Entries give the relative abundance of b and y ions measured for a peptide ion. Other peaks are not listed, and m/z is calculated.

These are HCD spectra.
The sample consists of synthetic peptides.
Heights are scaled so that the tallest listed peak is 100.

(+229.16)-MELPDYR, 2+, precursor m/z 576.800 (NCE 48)
175.119 47 "y1"
338.182 100 "y2"
361.211 22 "b1"
490.253 43 "b2"
550.262 2 "y4"
603.337 9 "b3"
663.346 2 "y5"
815.417 3 "b5"

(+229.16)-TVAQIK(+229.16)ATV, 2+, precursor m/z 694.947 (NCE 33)
219.134 2 "y2"
331.218 63 "b1"
430.286 59 "b2"
501.323 33 "b3"
550.366 90 "b6^2"
585.884 93 "b7^2"
629.382 47 "b4"
636.408 100 "b8^2"
647.429 47 "y4"
742.466 37 "b5"
760.513 24 "y5"
888.572 24 "y6"
959.609 39 "y7"
1058.677 27 "y8"

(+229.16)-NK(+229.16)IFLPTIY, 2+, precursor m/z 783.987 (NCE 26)
182.081 1 "y1"
295.165 7 "y2"
481.315 19 "b4^2"
493.266 36 "y4"
537.857 85 "b5^2"
586.384 9 "b6^2"
606.350 5 "y5"
636.908 81 "b7^2"
693.450 100 "b8^2"
701.471 3 "b2"
814.555 8 "b3"
961.624 16 "b4"
1074.708 54 "b5"
1272.808 5 "b7"

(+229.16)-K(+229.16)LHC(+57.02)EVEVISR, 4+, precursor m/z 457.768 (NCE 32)
175.119 13 "y1"
188.121 2 "y3^2"
262.151 23 "y2"
279.862 9 "b3^3"
294.218 5 "b1^2"
333.205 25 "b4^3"
350.760 20 "b2^2"
375.235 42 "y3"
376.220 86 "b5^3"
409.242 17 "b6^3"
419.289 100 "b3^2"
452.257 14 "b7^3"
474.303 52 "y4"
499.305 30 "b4^2"
563.826 90 "b5^2"
603.346 87 "y5"
613.360 16 "b6^2"
677.881 37 "b7^2"
700.512 2 "b2"
702.414 35 "y6"
727.416 4 "b8^2"
831.457 8 "y7"
991.488 2 "y8"

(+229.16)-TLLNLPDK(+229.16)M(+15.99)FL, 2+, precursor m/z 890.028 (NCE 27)
331.218 23 "b1"
426.206 3 "y3"
444.302 40 "b2"
498.275 3 "y6^2"
557.386 58 "b3"
671.429 45 "b4"
677.429 24 "b8^2"
750.947 35 "b9^2"
783.464 64 "y4"
784.513 100 "b5"
824.481 45 "b10^2"
898.491 3 "y5"
995.543 71 "y6"
996.593 77 "b7"
1108.627 11 "y7"
1222.670 23 "y8"
1335.754 12 "y9"
1448.839 7 "y10"

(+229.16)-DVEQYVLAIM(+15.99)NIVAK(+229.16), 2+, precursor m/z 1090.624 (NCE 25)
345.197 24 "b1"
376.276 76 "y1"
444.266 24 "b2"
447.313 60 "y2"
546.381 48 "y3"
573.308 32 "b3"
701.367 40 "b4"
773.508 20 "y5"
864.430 48 "b5"
920.544 52 "y6"
963.498 100 "b6"
1033.628 48 "y7"
1076.583 100 "b7"
1104.665 80 "y8"
1147.620 72 "b8"
1217.749 76 "y9"
1260.704 60 "b9"
1316.817 24 "y10"
1407.739 16 "b10"
1479.881 20 "y11"
1607.939 8 "y12"
1634.866 20 "b12"
1733.935 16 "b13"
1836.050 12 "y14"